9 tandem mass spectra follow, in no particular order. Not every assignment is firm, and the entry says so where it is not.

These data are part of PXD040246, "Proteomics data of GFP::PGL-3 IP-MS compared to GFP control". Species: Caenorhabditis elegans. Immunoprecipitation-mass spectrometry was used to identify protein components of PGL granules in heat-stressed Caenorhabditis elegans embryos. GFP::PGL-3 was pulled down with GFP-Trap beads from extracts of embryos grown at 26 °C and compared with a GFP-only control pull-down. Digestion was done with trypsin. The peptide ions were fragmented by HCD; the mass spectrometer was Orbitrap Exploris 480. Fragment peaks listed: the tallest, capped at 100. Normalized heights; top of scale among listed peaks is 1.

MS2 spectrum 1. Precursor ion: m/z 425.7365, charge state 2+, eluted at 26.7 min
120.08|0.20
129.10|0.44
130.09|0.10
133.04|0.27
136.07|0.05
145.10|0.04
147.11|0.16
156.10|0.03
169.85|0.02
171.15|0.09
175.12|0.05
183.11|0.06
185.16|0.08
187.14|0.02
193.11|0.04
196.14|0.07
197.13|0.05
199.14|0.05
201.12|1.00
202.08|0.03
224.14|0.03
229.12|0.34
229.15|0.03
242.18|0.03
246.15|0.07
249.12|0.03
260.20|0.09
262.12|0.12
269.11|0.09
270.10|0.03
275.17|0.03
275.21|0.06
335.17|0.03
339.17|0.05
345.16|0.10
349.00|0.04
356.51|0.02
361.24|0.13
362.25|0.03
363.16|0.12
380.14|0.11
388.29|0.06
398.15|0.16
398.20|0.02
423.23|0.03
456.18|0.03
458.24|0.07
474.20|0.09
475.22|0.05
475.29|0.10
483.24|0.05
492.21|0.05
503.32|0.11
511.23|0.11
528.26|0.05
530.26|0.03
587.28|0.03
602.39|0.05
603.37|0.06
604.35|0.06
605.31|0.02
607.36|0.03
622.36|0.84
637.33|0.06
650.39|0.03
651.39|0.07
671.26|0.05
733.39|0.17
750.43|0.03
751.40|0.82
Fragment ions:
147.11,y1
260.20,y2
361.24,y3
475.29,y4
622.36,y5
751.40,y6
229.12,b2
129.10,y1-18
130.09,y1-17
242.18,y2-18
733.39,y6-18
201.12,a2
262.12,internal FN
345.16,internal FNT-18
363.16,internal FNT
492.21,internal EFNT
120.08,Imm-F
Peptide call: VEFNTLK (prob. 98%)
Monoisotopic mass: 849.4596 Da; Backbone bonds with an ion: 6 of 6; Protein's organism: Caenorhabditis elegans

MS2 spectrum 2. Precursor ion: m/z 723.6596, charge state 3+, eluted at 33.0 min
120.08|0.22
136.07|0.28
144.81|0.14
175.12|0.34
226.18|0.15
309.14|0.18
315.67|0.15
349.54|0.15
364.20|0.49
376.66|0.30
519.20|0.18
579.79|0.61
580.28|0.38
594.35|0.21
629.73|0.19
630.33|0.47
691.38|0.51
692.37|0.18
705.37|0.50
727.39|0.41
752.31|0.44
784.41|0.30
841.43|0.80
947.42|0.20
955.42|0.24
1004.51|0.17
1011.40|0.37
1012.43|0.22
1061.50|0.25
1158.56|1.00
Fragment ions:
630.33,y6
315.67,y6^2
727.39,y7
364.20,y7^2
784.41,y8
841.43,y9
1004.51,y10
1061.50,y11
1158.56,y12
579.79,y12^2
309.14,b4
752.31,b9
376.66,b9^2
1011.40,b11
120.08,Imm-F
136.07,Imm-Y
Peptide call: GHGGPGM(ox)AAMQPGYGGPPGGRPF (prob. 90%)
Monoisotopic mass: 2167.9680 Da; Backbone bonds with an ion: 9 of 22; Protein's organism: Caenorhabditis elegans

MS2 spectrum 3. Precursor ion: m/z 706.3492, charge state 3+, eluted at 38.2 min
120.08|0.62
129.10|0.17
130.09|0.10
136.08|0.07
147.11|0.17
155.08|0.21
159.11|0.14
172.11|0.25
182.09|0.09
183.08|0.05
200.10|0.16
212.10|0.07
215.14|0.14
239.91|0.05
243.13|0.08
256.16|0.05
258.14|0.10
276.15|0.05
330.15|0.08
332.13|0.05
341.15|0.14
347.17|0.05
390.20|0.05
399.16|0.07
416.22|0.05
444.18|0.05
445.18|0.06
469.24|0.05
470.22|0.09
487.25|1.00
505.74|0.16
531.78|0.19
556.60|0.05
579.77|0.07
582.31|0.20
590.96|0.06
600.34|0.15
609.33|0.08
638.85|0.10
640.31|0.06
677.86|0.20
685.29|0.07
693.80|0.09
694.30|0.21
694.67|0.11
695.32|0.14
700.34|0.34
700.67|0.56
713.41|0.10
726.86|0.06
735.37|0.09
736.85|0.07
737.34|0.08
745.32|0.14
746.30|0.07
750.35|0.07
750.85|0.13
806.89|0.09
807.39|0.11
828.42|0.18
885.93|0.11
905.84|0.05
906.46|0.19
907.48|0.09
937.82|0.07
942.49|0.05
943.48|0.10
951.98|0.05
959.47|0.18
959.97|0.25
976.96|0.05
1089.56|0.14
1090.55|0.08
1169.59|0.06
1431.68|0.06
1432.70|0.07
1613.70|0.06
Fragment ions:
147.11,y1
276.15,y2
390.20,y3
487.25,y4
600.34,y5
713.41,y6
942.49,y8
1089.56,y9
609.33,y10^2
677.86,y11^2
735.37,y12^2
828.42,y14^2
885.93,y15^2
590.96,y15^3
959.47,y16^2
200.10,b2
347.17,b3
129.10,y1-18
130.09,y1-17
258.14,y2-18
469.24,y4-18
470.22,y4-17
726.86,y12-17^2
182.09,b2-18
183.08,b2-17
330.15,b3-17
444.18,b4-18
445.18,b4-17
745.32,b7-18
746.30,b7-17
505.74,b9-18^2
579.77,b10-17^2
693.80,b12-18^2
694.30,b12-17^2
750.35,b13-18^2
750.85,b13-17^2
806.89,b14-18^2
807.39,b14-17^2
976.96,b17-18^2
172.11,a2
700.34,parent-18^3
700.67,parent-17^3
212.10,internal PN
341.15,internal PNE
120.08,Imm-F
959.97,y16^2 13C
Peptide call: QAFDSVDHKFNDIIPNEK (prob. 99%)
Monoisotopic mass: 2116.0225 Da; Backbone bonds with an ion: 14 of 17; Protein's organism: Caenorhabditis elegans

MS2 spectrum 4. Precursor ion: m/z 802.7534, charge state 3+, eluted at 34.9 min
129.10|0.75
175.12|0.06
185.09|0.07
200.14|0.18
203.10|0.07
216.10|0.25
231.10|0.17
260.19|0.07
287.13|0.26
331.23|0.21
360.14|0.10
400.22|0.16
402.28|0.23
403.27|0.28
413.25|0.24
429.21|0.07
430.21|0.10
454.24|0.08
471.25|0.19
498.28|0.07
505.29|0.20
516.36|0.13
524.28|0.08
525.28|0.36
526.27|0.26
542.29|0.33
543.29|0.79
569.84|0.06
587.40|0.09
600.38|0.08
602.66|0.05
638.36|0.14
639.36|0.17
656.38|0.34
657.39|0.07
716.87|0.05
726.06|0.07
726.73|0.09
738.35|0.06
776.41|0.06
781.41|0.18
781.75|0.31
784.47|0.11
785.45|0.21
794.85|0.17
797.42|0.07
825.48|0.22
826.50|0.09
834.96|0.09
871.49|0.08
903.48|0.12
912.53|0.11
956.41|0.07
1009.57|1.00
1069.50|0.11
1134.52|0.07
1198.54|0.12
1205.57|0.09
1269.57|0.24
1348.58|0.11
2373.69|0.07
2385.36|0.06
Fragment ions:
175.12,y1
600.38,y6
825.48,y8
413.25,y8^2
912.53,y9
1009.57,y10
505.29,y10^2
834.96,y16^2
903.48,y17^2
726.06,y20^3
231.10,b2
360.14,b3
738.35,b6
956.41,b8
1069.50,b9
1198.54,b10
1269.57,b11
871.49,y17-64^2
1205.57,b11-64
203.10,a2
Peptide call: TEELQHM(ox)ALEAKPSPQALGALR (prob. 99%)
Monoisotopic mass: 2405.2373 Da; Backbone bonds with an ion: 13 of 21; Protein's organism: Caenorhabditis elegans

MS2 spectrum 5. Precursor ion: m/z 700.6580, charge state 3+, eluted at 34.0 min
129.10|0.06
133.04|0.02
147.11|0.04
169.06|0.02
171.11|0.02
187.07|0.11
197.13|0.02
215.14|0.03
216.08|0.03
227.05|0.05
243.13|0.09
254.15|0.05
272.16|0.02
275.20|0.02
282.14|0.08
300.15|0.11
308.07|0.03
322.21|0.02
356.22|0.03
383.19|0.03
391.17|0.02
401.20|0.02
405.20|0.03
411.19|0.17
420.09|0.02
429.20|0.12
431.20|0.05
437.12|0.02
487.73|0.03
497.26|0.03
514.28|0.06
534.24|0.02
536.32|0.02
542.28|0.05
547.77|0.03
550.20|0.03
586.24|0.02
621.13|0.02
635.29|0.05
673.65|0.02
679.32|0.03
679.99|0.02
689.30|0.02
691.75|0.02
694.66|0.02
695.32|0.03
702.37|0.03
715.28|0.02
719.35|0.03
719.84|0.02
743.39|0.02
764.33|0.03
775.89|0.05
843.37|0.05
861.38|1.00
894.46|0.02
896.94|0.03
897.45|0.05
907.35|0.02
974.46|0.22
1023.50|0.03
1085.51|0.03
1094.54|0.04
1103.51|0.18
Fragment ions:
147.11,y1
275.20,y2
536.32,y4
894.46,y7
1023.50,y8
1094.54,y9
547.77,y9^2
719.35,y12^2
775.89,y13^2
896.94,y15^2
308.07,b2
437.12,b3
550.20,b4
907.35,b7
129.10,y1-18
133.04,a1
679.32,parent-64^3
694.66,parent-18^3
897.45,y15^2 13C
Peptide call: C(cam)M(ox)ELIDEVAEDKDNFKK (prob. 90%)
Monoisotopic mass: 2098.9551 Da; Backbone bonds with an ion: 11 of 16; Protein's organism: Caenorhabditis elegans

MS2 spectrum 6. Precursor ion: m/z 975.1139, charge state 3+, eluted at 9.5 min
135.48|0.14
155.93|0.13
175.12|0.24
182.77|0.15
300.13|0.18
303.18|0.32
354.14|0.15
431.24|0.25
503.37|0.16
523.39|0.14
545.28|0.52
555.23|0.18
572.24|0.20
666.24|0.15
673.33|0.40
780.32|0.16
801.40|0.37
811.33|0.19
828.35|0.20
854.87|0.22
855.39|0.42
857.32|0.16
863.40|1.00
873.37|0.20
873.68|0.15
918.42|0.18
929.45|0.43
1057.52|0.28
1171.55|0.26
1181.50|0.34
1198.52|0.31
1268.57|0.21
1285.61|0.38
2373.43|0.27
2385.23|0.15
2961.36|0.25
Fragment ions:
175.12,y1
303.18,y3
431.24,y4
545.28,y5
673.33,y6
801.40,y7
929.45,y8
1057.52,y9
1171.55,y10
1285.61,y11
863.40,y15^2
300.13,b3
572.24,b6
828.35,b8
1198.52,b11
1268.57,y11-17
854.87,y15-17^2
918.42,y16-18^2
811.33,b8-17
1181.50,b11-17
Peptide call: GNQSGQQQQNQPSQQNNQQQQNQGAR (prob. 99%)
Monoisotopic mass: 2922.3061 Da; Backbone bonds with an ion: 14 of 25; Protein's organism: Caenorhabditis elegans

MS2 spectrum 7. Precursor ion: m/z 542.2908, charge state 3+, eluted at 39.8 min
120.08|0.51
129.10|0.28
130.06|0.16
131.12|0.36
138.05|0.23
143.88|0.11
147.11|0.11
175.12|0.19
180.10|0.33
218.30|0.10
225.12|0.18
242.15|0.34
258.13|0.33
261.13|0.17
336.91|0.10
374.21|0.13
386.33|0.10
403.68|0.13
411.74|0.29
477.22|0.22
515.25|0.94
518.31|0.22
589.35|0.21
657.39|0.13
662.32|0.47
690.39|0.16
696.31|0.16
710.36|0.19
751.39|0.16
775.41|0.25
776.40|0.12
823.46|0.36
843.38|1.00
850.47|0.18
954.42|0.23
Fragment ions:
175.12,y1
515.25,y4
258.13,y4^2
662.32,y5
775.41,y6
751.39,b6
120.08,Imm-F
Peptide call: GKWHELVIFPNER (prob. 90%)
Monoisotopic mass: 1623.8522 Da; Backbone bonds with an ion: 5 of 12; Protein's organism: Caenorhabditis elegans

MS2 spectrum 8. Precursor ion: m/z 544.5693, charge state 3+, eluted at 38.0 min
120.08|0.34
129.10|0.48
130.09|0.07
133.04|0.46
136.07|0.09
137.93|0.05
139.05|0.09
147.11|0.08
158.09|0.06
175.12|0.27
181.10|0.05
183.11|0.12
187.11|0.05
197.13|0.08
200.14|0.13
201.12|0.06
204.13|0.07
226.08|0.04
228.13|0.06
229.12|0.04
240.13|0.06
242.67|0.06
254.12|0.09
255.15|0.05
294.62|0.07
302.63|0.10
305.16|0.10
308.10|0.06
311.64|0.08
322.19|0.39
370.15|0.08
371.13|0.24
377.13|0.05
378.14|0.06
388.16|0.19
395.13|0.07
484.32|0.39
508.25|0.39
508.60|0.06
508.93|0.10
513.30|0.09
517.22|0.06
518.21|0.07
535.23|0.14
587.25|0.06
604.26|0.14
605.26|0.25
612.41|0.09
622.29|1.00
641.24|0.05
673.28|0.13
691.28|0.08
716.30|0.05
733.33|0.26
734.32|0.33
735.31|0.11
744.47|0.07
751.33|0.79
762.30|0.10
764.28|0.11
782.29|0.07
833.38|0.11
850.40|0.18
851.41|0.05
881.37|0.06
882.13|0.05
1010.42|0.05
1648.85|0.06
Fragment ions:
175.12,y1
322.19,y2
508.25,y4
622.29,y5
751.33,y6
850.40,y7
228.13,b2
388.16,b3
535.23,b4
782.29,b6
158.09,y1-17
305.16,y2-17
733.33,y6-18
833.38,y7-17
370.15,b3-18
371.13,b3-17
517.22,b4-18
518.21,b4-17
764.28,b6-18
200.14,a2
201.12,internal VE-28
229.12,internal VE
308.10,internal C(cam)F
377.13,internal C(cam)FS-18
395.13,internal C(cam)FS
120.08,Imm-F
133.04,Imm-C(cam)
Peptide call: QVC(cam)FSC(cam)VENGEFR (prob. 99%)
Monoisotopic mass: 1630.6868 Da; Backbone bonds with an ion: 9 of 12; Protein's organism: Caenorhabditis elegans

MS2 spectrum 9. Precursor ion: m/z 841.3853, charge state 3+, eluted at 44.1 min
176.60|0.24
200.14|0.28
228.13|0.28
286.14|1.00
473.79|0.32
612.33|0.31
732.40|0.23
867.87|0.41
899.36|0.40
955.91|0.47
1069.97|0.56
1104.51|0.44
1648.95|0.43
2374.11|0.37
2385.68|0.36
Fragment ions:
1104.51,y9
899.36,y16^2
955.91,y17^2
286.14,b3
612.33,b6
200.14,internal NI-28
228.13,internal NI
Peptide call: DGLVNIIGGC(cam)C(cam)GTTPDHINAM(ox)YK (prob. 60%)